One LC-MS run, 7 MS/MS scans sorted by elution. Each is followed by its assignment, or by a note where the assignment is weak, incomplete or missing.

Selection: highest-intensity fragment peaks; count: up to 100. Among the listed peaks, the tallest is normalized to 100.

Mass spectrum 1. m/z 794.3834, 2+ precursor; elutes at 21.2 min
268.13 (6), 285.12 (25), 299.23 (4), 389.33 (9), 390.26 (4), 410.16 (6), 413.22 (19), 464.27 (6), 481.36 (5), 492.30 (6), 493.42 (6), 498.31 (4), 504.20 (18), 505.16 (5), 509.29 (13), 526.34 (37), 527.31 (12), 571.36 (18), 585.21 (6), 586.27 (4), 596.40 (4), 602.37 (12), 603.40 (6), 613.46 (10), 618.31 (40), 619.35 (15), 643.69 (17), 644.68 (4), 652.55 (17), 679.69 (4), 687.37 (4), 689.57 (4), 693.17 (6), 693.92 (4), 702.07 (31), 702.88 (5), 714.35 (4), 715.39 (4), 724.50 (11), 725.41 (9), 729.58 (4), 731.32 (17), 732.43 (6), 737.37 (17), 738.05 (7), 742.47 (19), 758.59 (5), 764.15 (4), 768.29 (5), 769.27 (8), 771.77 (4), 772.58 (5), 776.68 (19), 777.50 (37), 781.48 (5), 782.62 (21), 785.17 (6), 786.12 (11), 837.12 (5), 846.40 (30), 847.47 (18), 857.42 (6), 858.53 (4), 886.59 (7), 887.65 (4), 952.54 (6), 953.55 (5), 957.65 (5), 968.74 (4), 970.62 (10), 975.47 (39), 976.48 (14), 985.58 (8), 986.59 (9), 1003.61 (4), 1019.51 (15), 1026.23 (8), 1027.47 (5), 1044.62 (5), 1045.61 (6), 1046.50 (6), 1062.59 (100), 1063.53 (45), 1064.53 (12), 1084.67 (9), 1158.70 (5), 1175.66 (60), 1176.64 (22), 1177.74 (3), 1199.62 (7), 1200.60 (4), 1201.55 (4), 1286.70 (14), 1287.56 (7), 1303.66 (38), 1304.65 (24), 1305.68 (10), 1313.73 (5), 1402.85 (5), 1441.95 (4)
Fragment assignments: 389.33: y3 +NQK, 504.20: y4 +D, 618.31: y5 +N, 731.32: y6 +L, 846.40: y7 +D, 975.47: y8 +E, 1062.59: y9 +S, 1175.66: y10 +I, 1303.66: y11 +Q, 652.55: y11(2+), 1402.85: y12 +V, 702.07: y12(2+), 737.37: y13(2+) +A, 285.12: b3 +NAV, 413.22: b4 +Q, 526.34: b5 +I, 613.46: b6 +S, 742.47: b7 +E, 857.42: b8 +D, 970.62: b9 +L, 1084.67: b10 +N, 1199.62: b11 +D, 1313.73: b12 +N, 1286.70: y11-NH3, 268.13: b3-NH3, 509.29: b5-NH3, 596.40: b6-NH3, 952.54: b9-H2O, 498.31: a5, 505.16: y4 isotope, 527.31: b5 isotope, 619.35: y5 isotope, 732.43: y6 isotope, 847.47: y7 isotope, 858.53: b8 isotope, 976.48: y8 isotope, 1063.53: y9 isotope, 1176.64: y10 isotope, 1200.60: b11 isotope, 1287.56: y11-NH3 isotope, 1304.65: y11 isotope
Assignment: NAVQISEDLNDNQK
Conf.: 99%
Lower-ranked matches: -

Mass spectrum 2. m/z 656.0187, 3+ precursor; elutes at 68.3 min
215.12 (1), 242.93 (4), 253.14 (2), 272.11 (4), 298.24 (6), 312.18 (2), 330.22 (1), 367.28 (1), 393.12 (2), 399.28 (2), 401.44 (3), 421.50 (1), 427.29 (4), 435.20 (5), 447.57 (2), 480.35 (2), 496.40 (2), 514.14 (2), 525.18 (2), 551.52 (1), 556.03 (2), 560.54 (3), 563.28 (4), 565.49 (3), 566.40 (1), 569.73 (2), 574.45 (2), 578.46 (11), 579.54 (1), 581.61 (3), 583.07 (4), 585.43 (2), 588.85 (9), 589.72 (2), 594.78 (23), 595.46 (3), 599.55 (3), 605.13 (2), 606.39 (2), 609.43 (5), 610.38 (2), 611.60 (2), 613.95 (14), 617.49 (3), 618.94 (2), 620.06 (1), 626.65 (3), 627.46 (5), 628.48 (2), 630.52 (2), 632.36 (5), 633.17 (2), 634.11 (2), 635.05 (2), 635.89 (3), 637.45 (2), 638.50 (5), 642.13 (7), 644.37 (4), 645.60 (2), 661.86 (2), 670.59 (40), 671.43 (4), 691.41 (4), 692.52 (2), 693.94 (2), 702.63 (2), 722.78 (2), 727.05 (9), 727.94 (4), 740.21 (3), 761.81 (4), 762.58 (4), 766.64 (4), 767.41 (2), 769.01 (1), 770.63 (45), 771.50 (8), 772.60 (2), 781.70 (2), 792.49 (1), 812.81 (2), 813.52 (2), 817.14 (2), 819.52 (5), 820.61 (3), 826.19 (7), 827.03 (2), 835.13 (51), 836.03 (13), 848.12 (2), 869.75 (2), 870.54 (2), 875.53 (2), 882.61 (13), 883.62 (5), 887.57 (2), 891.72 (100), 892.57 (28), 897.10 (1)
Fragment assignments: nothing assigned
Assignment: unidentified

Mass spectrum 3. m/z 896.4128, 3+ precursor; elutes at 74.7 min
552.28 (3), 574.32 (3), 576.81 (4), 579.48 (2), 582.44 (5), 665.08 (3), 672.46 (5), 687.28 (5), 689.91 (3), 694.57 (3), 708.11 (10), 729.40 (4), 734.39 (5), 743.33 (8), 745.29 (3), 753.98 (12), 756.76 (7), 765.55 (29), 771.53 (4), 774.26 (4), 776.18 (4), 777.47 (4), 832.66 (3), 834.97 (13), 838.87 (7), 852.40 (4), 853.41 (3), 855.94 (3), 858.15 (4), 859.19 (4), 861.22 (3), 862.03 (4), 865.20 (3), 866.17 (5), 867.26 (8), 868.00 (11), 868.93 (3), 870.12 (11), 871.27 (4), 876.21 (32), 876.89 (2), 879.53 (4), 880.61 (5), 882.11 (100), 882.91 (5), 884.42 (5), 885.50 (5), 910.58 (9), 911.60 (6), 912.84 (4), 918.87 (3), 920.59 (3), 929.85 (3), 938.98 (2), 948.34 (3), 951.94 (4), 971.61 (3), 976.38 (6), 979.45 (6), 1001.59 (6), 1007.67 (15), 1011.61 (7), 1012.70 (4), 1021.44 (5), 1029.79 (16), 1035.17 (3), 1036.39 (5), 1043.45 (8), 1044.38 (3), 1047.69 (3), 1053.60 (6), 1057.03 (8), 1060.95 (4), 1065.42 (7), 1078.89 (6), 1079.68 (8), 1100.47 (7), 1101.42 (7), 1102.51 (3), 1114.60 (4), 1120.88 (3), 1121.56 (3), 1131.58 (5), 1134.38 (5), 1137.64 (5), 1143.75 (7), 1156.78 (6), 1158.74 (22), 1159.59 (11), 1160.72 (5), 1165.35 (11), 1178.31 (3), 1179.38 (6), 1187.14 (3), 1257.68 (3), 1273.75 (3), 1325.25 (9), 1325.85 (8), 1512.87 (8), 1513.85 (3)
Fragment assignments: nothing assigned
Assignment: unknown

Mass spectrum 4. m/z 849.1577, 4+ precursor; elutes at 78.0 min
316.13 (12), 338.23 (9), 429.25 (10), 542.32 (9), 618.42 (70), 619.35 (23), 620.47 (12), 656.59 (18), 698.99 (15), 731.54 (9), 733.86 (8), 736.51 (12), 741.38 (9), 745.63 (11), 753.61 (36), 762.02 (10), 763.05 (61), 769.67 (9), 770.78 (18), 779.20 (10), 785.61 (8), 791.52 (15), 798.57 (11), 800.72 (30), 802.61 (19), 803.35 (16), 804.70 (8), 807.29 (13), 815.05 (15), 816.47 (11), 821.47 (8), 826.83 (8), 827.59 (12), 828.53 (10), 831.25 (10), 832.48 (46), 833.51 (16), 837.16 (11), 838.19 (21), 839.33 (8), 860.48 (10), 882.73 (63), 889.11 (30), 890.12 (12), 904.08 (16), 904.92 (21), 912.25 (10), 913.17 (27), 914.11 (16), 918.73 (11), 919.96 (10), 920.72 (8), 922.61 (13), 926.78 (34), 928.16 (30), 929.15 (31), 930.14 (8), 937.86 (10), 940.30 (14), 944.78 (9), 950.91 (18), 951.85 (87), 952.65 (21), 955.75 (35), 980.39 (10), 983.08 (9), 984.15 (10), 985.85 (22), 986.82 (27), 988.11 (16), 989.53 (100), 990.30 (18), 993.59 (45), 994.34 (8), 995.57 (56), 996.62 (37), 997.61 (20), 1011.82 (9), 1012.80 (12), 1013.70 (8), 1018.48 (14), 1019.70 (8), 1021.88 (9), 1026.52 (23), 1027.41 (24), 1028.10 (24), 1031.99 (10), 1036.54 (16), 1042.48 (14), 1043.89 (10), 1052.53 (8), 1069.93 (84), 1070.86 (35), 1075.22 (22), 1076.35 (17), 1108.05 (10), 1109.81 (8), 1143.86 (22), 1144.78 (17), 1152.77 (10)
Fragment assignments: 618.42: y5, 731.54: y6 +L, 832.48: y7 +T, 995.57: y8 +Y, 929.15: y15(2+), 985.85: y16(2+) +I, 928.16: y23(3+), 951.85: y24(3+) +A, 989.53: y25(3+) +L, 1069.93: y27(3+) +EL, 316.13: b3 +DAE, 429.25: b4 +L, 542.32: b5 +L, 769.67: b14(2+), 826.83: b15(2+) +D, 993.59: b18(2+) +EFG, 1075.22: b19(2+) +Y, 1143.86: b20(2+) +H, 763.05: b20(3+), 800.72: b21(3+) +I, 619.35: y5 isotope, 833.51: y7 isotope, 996.62: y8 isotope
Assignment: DAELLAAMHAEHIIDEFGYHIYTLPSMQR, carrying a sodium ion in place of a proton (+21.982 Da) at an undetermined site
Conf.: 90%
Lower-ranked matches: -

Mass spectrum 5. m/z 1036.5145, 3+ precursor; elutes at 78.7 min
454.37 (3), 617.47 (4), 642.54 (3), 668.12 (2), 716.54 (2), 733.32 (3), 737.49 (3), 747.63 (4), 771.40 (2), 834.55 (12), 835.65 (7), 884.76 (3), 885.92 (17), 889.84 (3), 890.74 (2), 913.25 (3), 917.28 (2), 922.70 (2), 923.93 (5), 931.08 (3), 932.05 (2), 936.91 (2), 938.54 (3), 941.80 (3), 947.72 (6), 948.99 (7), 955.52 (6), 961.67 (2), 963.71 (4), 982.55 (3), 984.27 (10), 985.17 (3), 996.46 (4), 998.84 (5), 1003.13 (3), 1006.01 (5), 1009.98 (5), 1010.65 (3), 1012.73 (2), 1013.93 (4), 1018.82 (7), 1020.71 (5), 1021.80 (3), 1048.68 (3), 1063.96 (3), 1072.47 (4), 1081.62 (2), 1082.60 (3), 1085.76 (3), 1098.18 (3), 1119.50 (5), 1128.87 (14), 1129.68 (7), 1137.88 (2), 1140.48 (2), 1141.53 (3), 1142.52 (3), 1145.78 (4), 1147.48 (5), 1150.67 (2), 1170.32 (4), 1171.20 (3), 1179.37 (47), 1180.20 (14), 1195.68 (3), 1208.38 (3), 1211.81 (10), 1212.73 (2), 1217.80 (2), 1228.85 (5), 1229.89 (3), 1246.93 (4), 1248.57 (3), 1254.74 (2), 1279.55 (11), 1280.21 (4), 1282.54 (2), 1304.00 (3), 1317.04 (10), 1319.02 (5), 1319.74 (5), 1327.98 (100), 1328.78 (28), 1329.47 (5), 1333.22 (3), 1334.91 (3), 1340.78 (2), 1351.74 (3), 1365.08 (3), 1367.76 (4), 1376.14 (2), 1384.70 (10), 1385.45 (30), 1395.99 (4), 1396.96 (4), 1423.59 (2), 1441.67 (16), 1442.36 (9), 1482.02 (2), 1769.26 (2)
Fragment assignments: 747.63: y7, 834.55: y8 +S, 947.72: y9 +I, 1048.68: y10 +T, 1211.81: y11 +Y, 1340.78: y12 +E, 963.71: y17(2+), 1179.37: y22(2+), 1228.85: y23(2+) +V, 1279.55: y24(2+) +T, 1327.98: y25(2+) +P, 1384.70: y26(2+) +N, 1441.67: y27(2+) +L, 454.37: b4, 922.70: b9-NH3, 1128.87: y21(2+) or b21-H2O(2+), 1212.73: y11 isotope
Assignment: LILNPTVTSDGAFSTDLEYTISQC(cam)GAALK, carrying a sodium ion in place of a proton (+21.982 Da) at an undetermined site
Conf.: 90%
Lower-ranked matches: -

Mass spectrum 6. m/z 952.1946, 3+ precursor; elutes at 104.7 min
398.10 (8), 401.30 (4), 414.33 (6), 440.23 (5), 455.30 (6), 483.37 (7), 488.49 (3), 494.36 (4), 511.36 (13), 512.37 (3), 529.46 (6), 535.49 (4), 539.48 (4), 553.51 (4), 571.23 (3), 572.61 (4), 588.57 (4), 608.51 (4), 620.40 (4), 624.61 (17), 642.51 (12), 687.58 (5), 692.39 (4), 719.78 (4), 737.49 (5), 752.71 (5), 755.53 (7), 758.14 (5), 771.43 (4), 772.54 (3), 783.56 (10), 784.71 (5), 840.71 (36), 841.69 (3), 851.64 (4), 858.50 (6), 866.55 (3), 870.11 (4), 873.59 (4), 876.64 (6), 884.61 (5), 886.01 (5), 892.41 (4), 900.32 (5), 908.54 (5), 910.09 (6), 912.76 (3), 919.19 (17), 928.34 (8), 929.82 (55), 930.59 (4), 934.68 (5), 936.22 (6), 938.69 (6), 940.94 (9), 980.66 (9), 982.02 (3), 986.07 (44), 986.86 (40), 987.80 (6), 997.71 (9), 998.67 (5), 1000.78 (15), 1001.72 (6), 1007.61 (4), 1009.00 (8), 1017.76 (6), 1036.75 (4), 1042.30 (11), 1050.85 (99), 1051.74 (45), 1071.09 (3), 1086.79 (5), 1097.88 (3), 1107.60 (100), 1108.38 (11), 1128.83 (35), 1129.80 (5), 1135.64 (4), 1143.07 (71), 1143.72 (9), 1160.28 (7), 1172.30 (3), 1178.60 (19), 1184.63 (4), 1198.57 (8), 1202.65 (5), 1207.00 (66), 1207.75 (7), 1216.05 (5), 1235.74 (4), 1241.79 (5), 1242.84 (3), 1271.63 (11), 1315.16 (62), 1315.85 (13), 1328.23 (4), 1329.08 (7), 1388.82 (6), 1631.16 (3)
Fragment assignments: nothing assigned
Assignment: not identified

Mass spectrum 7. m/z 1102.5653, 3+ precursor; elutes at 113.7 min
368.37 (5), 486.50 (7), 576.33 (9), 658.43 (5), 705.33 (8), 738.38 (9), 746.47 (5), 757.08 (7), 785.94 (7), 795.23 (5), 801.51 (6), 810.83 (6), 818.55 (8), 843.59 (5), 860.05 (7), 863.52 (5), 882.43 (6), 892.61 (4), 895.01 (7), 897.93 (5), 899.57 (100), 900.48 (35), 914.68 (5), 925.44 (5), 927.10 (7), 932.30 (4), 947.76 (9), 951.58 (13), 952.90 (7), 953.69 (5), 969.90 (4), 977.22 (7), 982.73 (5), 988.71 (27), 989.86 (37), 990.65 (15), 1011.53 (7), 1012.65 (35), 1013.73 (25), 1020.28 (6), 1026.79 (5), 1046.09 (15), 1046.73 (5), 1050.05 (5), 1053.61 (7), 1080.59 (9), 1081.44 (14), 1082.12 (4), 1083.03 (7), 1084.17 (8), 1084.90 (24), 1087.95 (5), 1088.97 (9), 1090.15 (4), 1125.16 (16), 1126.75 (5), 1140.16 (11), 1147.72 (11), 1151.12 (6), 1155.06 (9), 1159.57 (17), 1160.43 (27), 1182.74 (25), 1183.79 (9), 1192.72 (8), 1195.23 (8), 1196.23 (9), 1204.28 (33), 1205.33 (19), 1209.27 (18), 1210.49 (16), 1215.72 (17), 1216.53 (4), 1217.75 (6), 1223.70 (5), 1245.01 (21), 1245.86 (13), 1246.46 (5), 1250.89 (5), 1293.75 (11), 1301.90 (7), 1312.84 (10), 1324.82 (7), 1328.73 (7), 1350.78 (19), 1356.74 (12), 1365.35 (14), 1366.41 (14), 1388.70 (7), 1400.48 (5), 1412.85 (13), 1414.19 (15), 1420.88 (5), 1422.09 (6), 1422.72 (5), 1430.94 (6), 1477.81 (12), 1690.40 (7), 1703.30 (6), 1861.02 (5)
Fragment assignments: 576.33: y6, 899.57: y9 +PLI, 1012.65: y10 +L, 1182.74: y12 +GL, 989.86: y19(2+), 1046.09: y20(2+) +L, 1159.57: y22(2+) +NL, 1209.27: y23(2+) +V, 1245.01: y24(2+) +A, 1365.35: y26(2+) +QL, 705.33: b6, 1215.72: b11, 1328.73: b12 +L, 1147.72: b21(2+), 1204.28: b22(2+) +L, 1420.88: y27-H2O(2+), 1053.61: b19-H2O(2+), 1082.12: b20-H2O(2+), 1195.23: b22-H2O(2+), 900.48: y9 isotope, 1013.73: y10 isotope, 1183.79: y12 isotope, 1216.53: b11 isotope
Assignment: C(cam)GDDEQLAVNLLGPYLLTEGLLPLIAESGGR + a sodium ion in place of a proton (+21.982 Da) (site open)
Conf.: 40%
Lower-ranked matches: -

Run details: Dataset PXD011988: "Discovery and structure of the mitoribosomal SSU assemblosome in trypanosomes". This one is from Trypanosoma brucei brucei TREU927. Recorded for this sample: strain: TREU927; material: affinity-purified mitoribosomal small subunit assembly intermediate. The digest was prepared with trypsin. MS/MS acquired on LTQ Orbitrap Elite. The fragment scans are low resolution (about ±0.5 m/z).